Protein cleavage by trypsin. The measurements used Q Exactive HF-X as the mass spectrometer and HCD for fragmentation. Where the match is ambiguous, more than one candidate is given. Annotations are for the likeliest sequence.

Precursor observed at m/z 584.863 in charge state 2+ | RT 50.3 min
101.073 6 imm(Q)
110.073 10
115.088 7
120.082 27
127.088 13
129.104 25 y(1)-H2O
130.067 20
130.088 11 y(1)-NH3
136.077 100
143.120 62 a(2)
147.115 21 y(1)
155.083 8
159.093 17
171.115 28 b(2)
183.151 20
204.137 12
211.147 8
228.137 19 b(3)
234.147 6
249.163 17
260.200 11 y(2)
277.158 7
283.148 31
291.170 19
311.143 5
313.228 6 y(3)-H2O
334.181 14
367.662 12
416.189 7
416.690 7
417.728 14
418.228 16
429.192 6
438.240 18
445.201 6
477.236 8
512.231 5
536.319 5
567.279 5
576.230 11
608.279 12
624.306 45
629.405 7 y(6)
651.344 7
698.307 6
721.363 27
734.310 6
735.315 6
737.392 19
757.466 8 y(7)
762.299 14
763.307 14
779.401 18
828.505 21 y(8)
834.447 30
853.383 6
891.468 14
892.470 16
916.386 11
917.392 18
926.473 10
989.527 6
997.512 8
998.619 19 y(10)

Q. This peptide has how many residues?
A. The peptide is 12 residues long.

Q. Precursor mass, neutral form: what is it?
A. Neutral mass: 1167.711 Da; formula: (m/z − 1.00728) × 2.

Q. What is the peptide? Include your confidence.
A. AVGLAQNLAALK (near certain)